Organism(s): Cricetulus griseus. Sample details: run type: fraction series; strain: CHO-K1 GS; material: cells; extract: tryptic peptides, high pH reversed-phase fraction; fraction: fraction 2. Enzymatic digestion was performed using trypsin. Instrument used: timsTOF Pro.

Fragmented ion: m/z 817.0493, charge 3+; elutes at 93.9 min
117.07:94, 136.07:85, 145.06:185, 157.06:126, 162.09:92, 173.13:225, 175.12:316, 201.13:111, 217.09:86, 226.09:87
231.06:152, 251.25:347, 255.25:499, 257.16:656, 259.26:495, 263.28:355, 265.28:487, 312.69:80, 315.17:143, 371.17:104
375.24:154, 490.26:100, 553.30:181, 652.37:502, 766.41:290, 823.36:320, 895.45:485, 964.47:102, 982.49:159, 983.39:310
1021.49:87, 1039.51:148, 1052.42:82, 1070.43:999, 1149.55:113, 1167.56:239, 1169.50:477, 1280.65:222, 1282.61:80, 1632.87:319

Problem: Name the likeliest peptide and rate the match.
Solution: (tmtpro)-M(ox)TVNESGQLVSC(cam)SMDDTVR
Certainty: high, 99%

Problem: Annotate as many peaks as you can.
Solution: 175.12 (y1); 231.06 (int. DD); 375.24 (y3); 490.26 (y4); 553.30 (b2); 652.37 (b3); 766.41 (b4); 823.36 (y7); 895.45 (b5); 964.47 (b6-H2O); 982.49 (b6); 983.39 (y8); 1021.49 (b7-H2O); 1039.51 (b7); 1052.42 (y9-H2O); 1070.43 (y9); 1149.55 (b8-H2O); 1167.56 (b8); 1169.50 (y10); 1280.65 (b9)

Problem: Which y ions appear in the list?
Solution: y1, y3, y4, y7, y8, y9 and y10.

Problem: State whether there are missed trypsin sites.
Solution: None present.

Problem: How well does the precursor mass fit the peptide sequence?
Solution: The calculated m/z comes out at 817.0491, for an error of +0.2 ppm.